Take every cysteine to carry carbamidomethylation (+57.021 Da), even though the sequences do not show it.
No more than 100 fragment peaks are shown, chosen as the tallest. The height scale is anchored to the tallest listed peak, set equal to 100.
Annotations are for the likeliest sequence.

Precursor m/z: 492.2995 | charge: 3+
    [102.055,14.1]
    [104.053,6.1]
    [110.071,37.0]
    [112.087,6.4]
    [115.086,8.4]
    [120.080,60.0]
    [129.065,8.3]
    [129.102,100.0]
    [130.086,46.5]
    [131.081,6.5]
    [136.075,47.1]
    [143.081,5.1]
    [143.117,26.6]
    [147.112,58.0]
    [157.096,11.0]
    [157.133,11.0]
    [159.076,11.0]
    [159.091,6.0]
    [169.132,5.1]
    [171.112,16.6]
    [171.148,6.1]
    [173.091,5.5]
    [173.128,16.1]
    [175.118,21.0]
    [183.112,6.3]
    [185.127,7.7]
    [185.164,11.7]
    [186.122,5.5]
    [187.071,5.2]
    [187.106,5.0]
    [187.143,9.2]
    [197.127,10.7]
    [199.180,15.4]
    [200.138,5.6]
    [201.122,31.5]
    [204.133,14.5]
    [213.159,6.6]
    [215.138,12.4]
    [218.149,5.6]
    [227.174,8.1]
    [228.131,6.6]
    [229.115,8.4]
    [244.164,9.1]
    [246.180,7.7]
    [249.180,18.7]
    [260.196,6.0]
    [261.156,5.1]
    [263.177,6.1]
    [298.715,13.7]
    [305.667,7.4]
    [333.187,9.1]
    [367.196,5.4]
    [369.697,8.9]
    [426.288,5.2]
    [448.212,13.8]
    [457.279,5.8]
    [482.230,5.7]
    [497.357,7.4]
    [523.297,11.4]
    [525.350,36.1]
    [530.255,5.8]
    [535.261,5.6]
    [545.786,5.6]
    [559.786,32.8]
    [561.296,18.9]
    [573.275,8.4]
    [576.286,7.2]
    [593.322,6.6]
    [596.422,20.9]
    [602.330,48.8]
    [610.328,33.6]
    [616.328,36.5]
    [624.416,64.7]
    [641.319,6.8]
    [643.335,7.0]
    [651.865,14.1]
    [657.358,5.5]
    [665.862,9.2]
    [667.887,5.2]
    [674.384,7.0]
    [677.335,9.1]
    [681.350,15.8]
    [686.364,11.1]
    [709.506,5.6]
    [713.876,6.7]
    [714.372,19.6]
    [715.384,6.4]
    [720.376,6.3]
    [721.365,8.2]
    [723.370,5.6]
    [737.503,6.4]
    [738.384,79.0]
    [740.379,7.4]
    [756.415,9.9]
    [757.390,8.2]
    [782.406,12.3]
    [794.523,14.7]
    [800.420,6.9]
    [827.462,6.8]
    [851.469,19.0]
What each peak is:
Imm-R-17 112.087
y1-18 129.102
y1-17 130.086
Imm-Y 136.075
a2 143.117
y1 147.112
b2 171.112
y2-18 186.122
y2-17 187.106
y2 204.133
b5(2+) 263.177
y5(2+) 305.667
y7(2+) 369.697
a5 497.357
y4 523.297
b5 525.350
a6 596.422
y5 610.328
b6 624.416
a7 709.506
y7-18 720.376
y7-17 721.365
b7 737.503
y7 738.384
b8 794.523
y8 851.469
Possible sequences:
1. GLRVVVLGASYRGK (confidence 0.99)
PTMs: none
Elemental formula: C66H115N21O17
Calculated mass: 1473.8780 Da
Precursor error: -0.9 ppm
Explained intensity: 44%
Bonds covered: 9 of 13
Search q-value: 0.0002
Precursor neutral mass: 1473.877 Da
Stretches of unproven order: G1-L2, R3-V5, Y11-R12

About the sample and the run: The peptides come from proteins digested with trypsin. The mass spectrometer used was Q Exactive Plus, with HCD as the fragmentation method.